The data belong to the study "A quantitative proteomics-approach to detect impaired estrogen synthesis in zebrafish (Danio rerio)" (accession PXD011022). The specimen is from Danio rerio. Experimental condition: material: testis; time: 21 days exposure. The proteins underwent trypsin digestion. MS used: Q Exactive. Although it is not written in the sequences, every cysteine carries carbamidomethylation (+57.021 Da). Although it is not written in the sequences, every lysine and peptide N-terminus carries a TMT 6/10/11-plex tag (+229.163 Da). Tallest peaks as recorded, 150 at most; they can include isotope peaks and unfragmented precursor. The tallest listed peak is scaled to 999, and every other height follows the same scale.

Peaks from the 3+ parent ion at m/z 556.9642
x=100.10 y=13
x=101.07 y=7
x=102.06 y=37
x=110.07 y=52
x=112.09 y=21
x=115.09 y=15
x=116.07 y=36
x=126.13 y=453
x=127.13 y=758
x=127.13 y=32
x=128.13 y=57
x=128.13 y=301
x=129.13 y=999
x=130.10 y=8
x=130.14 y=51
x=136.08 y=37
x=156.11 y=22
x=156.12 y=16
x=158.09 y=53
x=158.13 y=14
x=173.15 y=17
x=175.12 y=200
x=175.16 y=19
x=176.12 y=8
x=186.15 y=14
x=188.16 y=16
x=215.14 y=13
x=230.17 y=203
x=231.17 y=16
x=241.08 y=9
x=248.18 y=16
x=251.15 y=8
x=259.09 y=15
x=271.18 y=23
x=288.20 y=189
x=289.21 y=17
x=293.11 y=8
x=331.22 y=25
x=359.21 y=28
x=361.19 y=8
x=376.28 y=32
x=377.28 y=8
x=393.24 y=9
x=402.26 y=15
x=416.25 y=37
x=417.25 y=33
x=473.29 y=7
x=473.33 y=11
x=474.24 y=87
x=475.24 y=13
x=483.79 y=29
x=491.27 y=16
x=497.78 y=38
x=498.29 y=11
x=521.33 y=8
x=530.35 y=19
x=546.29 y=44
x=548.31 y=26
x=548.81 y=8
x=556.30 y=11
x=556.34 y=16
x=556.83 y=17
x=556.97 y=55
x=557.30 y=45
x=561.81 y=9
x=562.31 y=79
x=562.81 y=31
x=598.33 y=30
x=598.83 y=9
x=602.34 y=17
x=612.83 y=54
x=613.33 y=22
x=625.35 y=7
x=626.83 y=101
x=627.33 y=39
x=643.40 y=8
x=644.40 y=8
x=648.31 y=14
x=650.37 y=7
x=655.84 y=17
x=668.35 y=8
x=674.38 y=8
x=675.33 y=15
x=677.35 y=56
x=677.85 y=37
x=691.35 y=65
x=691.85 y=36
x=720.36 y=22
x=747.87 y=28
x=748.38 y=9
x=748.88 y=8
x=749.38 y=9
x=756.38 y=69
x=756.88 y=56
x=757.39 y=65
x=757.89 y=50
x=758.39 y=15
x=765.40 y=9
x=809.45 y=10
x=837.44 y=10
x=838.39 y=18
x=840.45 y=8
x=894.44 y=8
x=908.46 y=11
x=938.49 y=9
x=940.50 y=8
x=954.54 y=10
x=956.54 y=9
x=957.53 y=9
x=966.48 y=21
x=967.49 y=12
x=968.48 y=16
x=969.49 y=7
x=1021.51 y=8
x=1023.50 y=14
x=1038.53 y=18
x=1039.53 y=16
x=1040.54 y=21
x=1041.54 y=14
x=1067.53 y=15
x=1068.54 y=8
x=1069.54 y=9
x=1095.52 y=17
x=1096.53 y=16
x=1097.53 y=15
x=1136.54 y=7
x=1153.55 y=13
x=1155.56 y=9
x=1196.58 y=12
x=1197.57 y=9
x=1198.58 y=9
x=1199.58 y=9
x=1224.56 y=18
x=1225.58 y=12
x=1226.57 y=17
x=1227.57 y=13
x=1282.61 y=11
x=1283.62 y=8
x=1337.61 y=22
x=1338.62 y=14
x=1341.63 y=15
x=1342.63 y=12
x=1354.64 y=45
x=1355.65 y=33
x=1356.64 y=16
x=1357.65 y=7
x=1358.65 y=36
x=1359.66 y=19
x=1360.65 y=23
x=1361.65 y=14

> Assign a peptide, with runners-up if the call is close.
EDKYEEEIR (prob. 0.99)

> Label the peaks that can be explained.
mz,ion
175.12,y1
288.20,y2
417.25,y3
546.29,y4
675.33,y5
838.39,y6
598.33,y7^2
655.84,y8^2
359.21,b1
474.24,b2
416.25,b3^2
497.78,b4^2
562.31,b5^2
626.83,b6^2
691.35,b7^2
158.09,y1-17
271.18,y2-17
331.22,a1
556.97,p^3
241.08,internal EE-18
259.09,internal EE
293.11,internal YE
473.29,internal DK
521.33,internal KY
650.37,internal KYE
765.40,internal DKYE
102.06,immonium E
112.09,immonium R-17
136.08,immonium Y
230.17,intact tag
126.13,tag reporter
127.13,tag reporter
127.13,tag reporter
128.13,tag reporter
128.13,tag reporter
129.13,tag reporter
130.14,tag reporter
176.12,y1+i
231.17,intact tag+i
289.21,y2+i
475.24,b2+i
498.29,b4^2+i
557.30,p^3+i
562.81,b5^2+i
598.83,y7^2+i
627.33,b6^2+i
691.85,b7^2+i

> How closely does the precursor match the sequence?
That is an error of -3.9 ppm, since the calculated m/z is 556.9663.

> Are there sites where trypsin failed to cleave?
The count is 1, after K3.

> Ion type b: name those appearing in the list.
b1, b2, b3, b4, b5, b6 and b7.

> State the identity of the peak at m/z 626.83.
The ion b6^2 accounts for m/z 626.83: the first 6 residues (EDKYEE), charge 2+.